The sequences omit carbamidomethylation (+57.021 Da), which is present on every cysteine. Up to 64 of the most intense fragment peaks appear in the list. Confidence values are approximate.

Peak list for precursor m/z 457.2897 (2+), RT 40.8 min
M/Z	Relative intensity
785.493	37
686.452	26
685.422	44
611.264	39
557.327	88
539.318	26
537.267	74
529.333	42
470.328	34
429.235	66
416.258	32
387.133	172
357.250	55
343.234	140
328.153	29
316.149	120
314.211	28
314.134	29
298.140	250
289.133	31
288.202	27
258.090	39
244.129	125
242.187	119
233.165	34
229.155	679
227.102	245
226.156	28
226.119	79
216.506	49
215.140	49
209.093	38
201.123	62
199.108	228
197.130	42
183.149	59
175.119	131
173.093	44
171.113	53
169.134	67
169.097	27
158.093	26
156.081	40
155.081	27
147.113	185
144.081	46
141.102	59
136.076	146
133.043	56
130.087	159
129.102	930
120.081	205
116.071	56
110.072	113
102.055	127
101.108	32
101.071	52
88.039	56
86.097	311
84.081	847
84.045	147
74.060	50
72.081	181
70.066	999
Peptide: KDTVIKPL - 95%
Calculated mass: 912.5644 Da
Error: +0.5 ppm
Intensity explained: 52%
Cleavages seen: 4 of 7
Source protein: Alpha-2-macroglobulin (A2M, P01023)
Species: Homo sapiens
Peptide ends: one end was not made by the enzyme
Stretches of unproven order: K1-D2, T3-V4, P7-L8
Fragment ions:
m/z 70.07: immonium P
m/z 72.08: immonium V
m/z 74.06: immonium T
m/z 84.08: immonium K-NH3
m/z 86.10: immonium L/I
m/z 88.04: immonium D
m/z 101.11: a1
m/z 226.12: b2-H2O
m/z 227.10: b2-NH3
m/z 229.16: y2
m/z 244.13: b2
m/z 298.14: internal-DTV-H2O
m/z 316.15: internal-DTV
m/z 328.15: b3-NH3
m/z 357.25: y3
m/z 429.24: internal-DTVI
m/z 470.33: y4
m/z 529.33: a5
m/z 539.32: b5-H2O
m/z 557.33: b5
m/z 685.42: b6

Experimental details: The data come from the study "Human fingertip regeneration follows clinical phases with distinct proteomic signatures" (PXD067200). Sampled organism(s): Homo sapiens. Wound fluid proteins separated by gel; gel regions excised, reduced, alkylated, in-gel trypsin digested; retention time peptide standards spiked; nano-LC with trap column, 90 min gradient; Q Exactive HF data-dependent acquisition, label-free. Recorded for this sample: material: wound fluid; clinical group: fingertip amputation wound; treatment: silicone finger cap. The peptides result from digestion with trypsin. These spectra were measured on Q Exactive HF.